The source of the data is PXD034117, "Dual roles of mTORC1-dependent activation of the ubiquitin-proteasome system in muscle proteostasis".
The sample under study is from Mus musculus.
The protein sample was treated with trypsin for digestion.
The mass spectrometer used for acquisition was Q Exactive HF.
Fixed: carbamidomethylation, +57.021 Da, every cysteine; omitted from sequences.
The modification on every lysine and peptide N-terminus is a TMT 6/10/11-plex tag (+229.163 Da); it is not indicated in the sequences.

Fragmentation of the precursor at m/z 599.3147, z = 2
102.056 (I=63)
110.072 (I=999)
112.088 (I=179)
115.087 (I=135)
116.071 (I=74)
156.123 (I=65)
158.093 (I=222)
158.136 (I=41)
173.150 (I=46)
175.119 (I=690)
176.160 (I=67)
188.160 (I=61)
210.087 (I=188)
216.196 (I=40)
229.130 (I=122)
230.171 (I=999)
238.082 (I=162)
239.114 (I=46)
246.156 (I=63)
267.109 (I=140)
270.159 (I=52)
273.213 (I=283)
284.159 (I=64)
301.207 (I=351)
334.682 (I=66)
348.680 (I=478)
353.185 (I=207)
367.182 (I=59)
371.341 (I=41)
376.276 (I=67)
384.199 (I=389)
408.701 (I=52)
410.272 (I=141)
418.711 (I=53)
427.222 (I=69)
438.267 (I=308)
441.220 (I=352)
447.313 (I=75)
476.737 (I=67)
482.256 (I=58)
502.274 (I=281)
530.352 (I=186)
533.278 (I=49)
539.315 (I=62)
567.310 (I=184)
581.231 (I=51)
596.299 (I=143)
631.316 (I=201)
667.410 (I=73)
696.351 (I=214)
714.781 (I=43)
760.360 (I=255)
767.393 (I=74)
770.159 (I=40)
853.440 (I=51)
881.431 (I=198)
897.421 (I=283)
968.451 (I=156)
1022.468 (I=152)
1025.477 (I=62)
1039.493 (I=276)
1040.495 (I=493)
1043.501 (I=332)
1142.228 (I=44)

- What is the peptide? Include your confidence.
  AHEEANAAR
Chance of being right: 0.99
Not ruled out: none in contention

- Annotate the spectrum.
  175.119 y1 | 246.156 y2 | 502.274 y5 | 631.316 y6 | 760.360 y7 | 897.421 y8 | 301.207 b1 | 438.267 b2 | 567.310 b3 | 696.351 b4 | 348.680 b4++ | 767.393 b5 | 384.199 b5++ | 881.431 b6 | 441.220 b6++ | 476.737 b7++ | 158.093 y1-NH3 | 229.130 y2-NH3 | 273.213 a1 | 410.272 a2 | 539.315 a3 | 853.440 a6 | 239.114 internal-HE-CO | 267.109 internal-HE | 102.056 immonium E | 110.072 immonium H | 112.088 immonium R-NH3 | 230.171 tag ion